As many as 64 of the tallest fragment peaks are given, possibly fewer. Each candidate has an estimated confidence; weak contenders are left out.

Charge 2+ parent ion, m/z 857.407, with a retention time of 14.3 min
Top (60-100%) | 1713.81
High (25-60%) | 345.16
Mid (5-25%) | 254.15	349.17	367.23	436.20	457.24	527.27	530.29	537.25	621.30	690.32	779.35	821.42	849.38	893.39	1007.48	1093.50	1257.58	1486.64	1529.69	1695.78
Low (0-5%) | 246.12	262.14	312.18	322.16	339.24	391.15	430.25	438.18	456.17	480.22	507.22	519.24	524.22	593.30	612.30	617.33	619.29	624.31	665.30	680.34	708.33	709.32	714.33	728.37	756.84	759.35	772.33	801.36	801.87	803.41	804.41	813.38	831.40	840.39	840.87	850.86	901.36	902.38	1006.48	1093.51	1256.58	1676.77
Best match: LAC(+57.02)IYSLNNQTSSDK
Probability: 99%
Lower-ranked matches: n/a
Formula: C71H116N20O27S
Calculated monoisotopic mass: 1712.8039 Da
Matched intensity: 60%
Bonds covered: 12 of 14
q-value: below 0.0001
Source protein: Vacuolar protein sorting-associated protein 45 (VPS45, P38932)
Taxon: Saccharomyces cerevisiae
Neutral mass: 1712.799 Da
Residues the ladder does not order: L1-A2, D14-K15
Annotated peaks: 262.14 -> y2 | 345.16 -> b3 | 349.17 -> y3 | 391.15 -> TSSD internal | 436.20 -> y4 | 519.24 -> y5-H2O | 537.25 -> y5 | 621.30 -> b5 | 665.30 -> y6 | 680.34 -> a6 | 690.32 -> b6-H2O | 708.33 -> b6 | 756.84 -> y13-NH3++ | 779.35 -> y7 | 803.41 -> b7-H2O | 804.41 -> b7-H2O 13C | 821.42 -> b7 | 893.39 -> y8 | 1006.48 -> y9 | 1093.51 -> y10 | 1256.58 -> y11 | 1257.58 -> y11 13C | 1529.69 -> y13 | 1713.81 -> precursor

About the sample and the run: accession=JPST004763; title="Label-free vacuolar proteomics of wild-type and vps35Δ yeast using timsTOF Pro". The sample material stems from Saccharomyces cerevisiae. Conditions of this sample: strain: BY4741; material: isolated vacuoles; genotype: vps35 deletion; time: stationary phase. Digest: trypsin. Instrument | timsTOF Pro.